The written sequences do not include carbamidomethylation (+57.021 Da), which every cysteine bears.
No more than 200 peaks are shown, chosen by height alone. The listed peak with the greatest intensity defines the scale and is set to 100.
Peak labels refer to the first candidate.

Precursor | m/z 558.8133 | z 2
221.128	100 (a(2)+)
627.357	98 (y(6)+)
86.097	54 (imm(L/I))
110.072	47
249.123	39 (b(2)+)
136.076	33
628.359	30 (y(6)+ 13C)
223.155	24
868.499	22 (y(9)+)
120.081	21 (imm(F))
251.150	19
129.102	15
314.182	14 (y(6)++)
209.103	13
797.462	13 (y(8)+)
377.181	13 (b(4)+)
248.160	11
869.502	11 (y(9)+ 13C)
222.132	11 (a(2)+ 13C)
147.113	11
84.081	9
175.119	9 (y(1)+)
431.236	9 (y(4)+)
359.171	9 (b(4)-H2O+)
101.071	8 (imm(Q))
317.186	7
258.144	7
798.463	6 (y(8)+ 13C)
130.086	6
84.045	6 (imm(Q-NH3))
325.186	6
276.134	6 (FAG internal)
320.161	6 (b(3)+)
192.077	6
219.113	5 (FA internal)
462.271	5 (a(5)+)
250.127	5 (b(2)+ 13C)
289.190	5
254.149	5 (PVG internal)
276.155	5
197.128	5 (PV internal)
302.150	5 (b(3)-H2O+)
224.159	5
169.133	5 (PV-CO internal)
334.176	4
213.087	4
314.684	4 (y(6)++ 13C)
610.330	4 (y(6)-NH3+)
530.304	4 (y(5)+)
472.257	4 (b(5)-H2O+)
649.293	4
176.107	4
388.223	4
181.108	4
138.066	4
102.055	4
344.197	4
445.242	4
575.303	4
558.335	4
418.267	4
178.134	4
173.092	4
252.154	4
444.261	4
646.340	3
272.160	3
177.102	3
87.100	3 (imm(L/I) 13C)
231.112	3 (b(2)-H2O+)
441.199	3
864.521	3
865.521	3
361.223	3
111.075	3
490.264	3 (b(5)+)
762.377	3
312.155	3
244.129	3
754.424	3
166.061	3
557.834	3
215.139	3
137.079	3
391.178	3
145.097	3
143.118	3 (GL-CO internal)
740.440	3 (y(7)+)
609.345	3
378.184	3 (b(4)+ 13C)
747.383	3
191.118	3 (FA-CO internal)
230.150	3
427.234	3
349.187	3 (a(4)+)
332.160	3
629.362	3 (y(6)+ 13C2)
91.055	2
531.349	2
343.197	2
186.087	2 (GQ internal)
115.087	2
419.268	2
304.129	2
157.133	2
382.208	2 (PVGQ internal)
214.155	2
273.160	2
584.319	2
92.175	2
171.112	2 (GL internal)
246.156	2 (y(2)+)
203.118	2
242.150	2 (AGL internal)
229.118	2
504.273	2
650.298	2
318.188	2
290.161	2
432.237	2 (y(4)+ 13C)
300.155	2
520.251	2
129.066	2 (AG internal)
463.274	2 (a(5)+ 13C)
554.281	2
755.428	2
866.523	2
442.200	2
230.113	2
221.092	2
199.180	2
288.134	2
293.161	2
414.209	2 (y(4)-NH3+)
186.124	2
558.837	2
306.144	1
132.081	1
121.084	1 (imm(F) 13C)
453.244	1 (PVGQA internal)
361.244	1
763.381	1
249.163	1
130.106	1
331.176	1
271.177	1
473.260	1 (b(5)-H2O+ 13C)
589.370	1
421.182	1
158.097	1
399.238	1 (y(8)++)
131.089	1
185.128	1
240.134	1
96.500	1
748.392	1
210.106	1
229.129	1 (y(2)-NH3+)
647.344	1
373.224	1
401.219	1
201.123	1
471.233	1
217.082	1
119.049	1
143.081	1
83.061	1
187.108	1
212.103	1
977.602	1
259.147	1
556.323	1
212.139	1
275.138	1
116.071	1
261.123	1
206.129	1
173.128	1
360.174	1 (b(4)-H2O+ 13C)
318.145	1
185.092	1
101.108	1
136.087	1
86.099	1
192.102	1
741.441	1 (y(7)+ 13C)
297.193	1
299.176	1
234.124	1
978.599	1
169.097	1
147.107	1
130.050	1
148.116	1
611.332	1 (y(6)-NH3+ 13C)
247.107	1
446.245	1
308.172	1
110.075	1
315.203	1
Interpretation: TFAGLPVGQAR
Reliability: confident
PTMs: none; Chemical formula: C50H81N15O14; Precursor mass error: +3.0 ppm; Intensity explained: 56%; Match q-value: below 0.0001; Residues whose order the peaks leave open: T1-F2, G8-Q9
Likely co-fragmented peptide: HLGYILGITK [z=2] - y(1)+ 147.113, y(2)+ 248.160, b(2)+ 251.150, b(3)+ 308.172, y(3)+ 361.244, y(4)+ 418.267, b(4)+ 471.233, y(5)+ 531.349, b(5)+ 584.319, b(7)+ 754.424, y(8)+ 864.521, y(9)+ 977.602

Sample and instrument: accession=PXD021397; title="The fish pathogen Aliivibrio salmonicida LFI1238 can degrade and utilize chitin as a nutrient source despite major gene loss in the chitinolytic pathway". Derived from Aliivibrio salmonicida LFI1238. Sample details: strain: LFI1238; medium: minimal medium with 1% beta-chitin as sole carbon source; time: mid-exponential phase. enzyme=trypsin. Which instrument and fragmentation? Q Exactive and HCD.